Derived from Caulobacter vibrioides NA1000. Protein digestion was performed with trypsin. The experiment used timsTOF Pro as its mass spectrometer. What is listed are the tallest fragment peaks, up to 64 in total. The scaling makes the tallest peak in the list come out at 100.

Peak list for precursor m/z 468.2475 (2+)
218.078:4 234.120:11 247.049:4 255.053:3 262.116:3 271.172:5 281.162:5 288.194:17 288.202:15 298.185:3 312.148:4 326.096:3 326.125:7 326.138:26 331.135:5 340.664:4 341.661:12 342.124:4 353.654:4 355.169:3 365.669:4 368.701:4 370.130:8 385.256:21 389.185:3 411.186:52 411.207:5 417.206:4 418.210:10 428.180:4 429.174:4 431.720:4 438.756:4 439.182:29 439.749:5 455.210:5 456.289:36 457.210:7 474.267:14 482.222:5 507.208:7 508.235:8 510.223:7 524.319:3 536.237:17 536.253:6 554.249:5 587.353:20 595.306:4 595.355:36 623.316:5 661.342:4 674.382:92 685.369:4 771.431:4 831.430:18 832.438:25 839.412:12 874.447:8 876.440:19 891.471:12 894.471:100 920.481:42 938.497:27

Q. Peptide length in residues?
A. Number of residues: 8.

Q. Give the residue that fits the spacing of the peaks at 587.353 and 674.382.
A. Gap of 87.029 observed, consistent with residue mass 87.032 for serine (S).

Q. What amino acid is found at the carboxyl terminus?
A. Arginine (R).

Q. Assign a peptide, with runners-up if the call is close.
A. NFSLADLR
Conf.: 95%
Competing matches: none

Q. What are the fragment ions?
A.
234.12 a2
262.12 b2
288.20 y2
474.27 y4
587.35 y5
674.38 y6

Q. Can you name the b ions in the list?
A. b2.

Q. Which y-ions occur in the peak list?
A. y2, y4, y5 and y6.

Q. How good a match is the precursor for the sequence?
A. The error is -7.2 ppm relative to the theoretical m/z of 468.2509.

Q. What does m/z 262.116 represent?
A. mz=262.116; ion=b2; description=the first 2 residues (NF), charge 1+